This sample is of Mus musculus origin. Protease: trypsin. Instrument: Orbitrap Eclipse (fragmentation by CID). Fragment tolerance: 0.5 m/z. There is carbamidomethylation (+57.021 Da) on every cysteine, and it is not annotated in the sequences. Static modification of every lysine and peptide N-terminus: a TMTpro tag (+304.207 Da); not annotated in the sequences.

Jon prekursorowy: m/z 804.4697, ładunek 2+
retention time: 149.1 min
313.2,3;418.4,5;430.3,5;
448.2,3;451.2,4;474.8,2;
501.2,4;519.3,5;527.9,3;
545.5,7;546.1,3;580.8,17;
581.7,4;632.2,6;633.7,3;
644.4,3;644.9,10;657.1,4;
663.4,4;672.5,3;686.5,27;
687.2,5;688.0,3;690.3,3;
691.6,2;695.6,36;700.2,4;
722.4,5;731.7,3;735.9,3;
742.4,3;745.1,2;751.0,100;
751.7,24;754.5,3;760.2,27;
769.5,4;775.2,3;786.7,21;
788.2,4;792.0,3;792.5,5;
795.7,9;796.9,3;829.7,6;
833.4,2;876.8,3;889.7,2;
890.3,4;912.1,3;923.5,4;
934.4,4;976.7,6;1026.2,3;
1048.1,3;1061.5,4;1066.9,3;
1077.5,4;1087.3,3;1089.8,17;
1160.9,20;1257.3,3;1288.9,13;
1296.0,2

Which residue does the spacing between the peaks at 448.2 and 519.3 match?
A gap of 71.1 fits alanine (A), residue mass 71.0.

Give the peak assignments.
y4 = 448.2, y5 +A = 519.3, y10 = 1077.5, b1 +I = 418.4, b5 = 829.7, b6 +F = 976.7, b7 +L = 1089.8, b8 +A = 1160.9, b9 +Q = 1288.9, y4-H2O = 430.3, prec-H2O 2+ = 795.7

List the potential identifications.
{"ILLANFLAQTEA": "near certain, 99%"}

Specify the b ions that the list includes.
b1, b5, b6, b7, b8 and b9.

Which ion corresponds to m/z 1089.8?
That's b7 at m/z 1089.8, in other words the first 7 residues (ILLANFL), charge 1+.